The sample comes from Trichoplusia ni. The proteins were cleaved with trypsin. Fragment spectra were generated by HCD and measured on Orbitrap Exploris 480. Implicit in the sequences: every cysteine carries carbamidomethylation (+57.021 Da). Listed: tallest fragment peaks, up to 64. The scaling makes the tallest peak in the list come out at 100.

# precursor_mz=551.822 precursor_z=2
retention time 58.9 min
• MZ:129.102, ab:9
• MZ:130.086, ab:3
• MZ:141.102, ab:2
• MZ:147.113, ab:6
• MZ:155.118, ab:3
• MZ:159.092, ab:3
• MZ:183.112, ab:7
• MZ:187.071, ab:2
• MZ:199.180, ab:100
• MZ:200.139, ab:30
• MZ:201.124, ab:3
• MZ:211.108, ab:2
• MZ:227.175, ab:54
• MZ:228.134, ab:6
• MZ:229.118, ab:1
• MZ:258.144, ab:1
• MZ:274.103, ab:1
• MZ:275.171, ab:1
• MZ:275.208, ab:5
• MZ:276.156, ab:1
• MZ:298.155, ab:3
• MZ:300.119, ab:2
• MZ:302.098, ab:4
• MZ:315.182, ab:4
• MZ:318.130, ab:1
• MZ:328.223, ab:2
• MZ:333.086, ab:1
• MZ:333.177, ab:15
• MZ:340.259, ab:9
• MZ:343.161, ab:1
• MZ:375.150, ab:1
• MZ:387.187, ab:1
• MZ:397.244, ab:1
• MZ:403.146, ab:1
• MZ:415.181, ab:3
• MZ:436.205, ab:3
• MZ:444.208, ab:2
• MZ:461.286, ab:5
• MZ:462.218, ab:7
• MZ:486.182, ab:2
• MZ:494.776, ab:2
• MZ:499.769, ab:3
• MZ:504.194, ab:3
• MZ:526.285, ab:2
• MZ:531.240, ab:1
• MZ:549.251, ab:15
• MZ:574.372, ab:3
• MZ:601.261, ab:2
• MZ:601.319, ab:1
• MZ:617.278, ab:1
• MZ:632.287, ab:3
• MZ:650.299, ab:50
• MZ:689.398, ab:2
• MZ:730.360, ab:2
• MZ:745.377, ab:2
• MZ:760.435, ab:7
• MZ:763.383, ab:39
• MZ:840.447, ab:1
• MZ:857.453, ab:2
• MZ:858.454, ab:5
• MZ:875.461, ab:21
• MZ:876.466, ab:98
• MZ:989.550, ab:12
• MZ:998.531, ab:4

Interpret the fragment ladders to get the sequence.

The precursor ion at m/z 551.822 carries charge 2+, so its neutral mass is 1101.629 Da.

y fragments, read from the C-terminus, starting with one water and one proton (19.018):
y1 147.113: +128.095 = K
y2 276.156: +129.043 = E
y3 333.177: +57.021 = G
y4 462.218: +129.041 = E
y5 549.251: +87.033 = S
y6 650.299: +101.048 = T
y7 763.383: +113.084 = L/I
y8 876.466: +113.083 = L/I
y9 989.550: +113.084 = L/I
From the end of the y ladder to the whole peptide (MH+): 113.09 = L/I

b series, reading in from the N-terminus, initial value a proton (1.007):
b2 227.175: +226.168 = maybe L/I + L/I
b3 340.259: +113.084 = L/I

We match the spectrum to IILITSEGEK, calculated mass 1101.628 Da. Caveat: nothing in these steps tells L from I.

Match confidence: 99%
Peak labels:
147.113,y1
276.156,y2
333.177,y3
462.218,y4
549.251,y5
650.299,y6
763.383,y7
876.466,y8
989.550,y9
227.175,b2
340.259,b3
129.102,y1-H2O
130.086,y1-NH3
258.144,y2-H2O
444.208,y4-H2O
531.240,y5-H2O
632.287,y6-H2O
745.377,y7-H2O
858.454,y8-H2O
199.180,a2
187.071,int. EG
274.103,int. SEG
300.119,int. TSE-H2O
318.130,int. TSE
328.223,int. LIT
375.150,int. TSEG
403.146,int. SEGE